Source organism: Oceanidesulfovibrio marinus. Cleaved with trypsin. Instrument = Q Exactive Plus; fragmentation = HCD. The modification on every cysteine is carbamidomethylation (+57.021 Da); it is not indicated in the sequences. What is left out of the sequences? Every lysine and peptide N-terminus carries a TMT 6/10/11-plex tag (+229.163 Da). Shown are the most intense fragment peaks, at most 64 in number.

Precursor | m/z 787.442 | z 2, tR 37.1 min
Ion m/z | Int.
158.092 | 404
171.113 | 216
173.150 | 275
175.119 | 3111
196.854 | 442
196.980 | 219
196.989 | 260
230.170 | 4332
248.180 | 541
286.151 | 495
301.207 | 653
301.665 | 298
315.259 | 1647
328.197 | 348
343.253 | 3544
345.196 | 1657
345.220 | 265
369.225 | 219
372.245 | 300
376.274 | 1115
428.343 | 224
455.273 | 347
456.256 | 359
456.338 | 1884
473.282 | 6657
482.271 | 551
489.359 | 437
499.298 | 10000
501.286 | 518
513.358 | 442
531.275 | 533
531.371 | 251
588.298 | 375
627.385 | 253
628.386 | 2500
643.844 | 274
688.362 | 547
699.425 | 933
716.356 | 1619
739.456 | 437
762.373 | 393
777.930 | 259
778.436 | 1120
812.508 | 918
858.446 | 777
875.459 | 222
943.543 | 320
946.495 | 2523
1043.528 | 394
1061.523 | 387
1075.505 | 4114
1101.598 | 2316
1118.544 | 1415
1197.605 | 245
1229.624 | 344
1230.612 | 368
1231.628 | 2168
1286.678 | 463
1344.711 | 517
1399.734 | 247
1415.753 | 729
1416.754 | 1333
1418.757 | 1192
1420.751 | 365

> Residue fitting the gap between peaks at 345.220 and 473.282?
Subtraction gives 128.062, which matches the residue mass of glutamine (Q) (128.059).

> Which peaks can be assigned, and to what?
158.09 y1-17
171.11 internal LG
175.12 y1
230.17 cleaved tag
315.26 a1
328.20 y3-17
343.25 b1
345.22 y3
428.34 a2
455.27 y4-18
456.26 y4-17
456.34 b2
473.28 y4
513.36 b3
628.39 b4
699.43 b5
762.37 y7
778.44 parent-18^2+
812.51 b6
875.46 y8
946.50 y9
1061.52 y10
1101.60 b9
1118.54 y11
1231.63 y12
1286.68 b11

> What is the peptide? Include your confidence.
ILGDAISSDQGIR (firm)
Apparently also in the isolation window: AAEEGFSYLK, charge 2, m/z 786.94; its peaks: b2 372.25, y1 376.27, y2 489.36, b3 501.29, y4 739.46, y6 943.54, b9 1197.61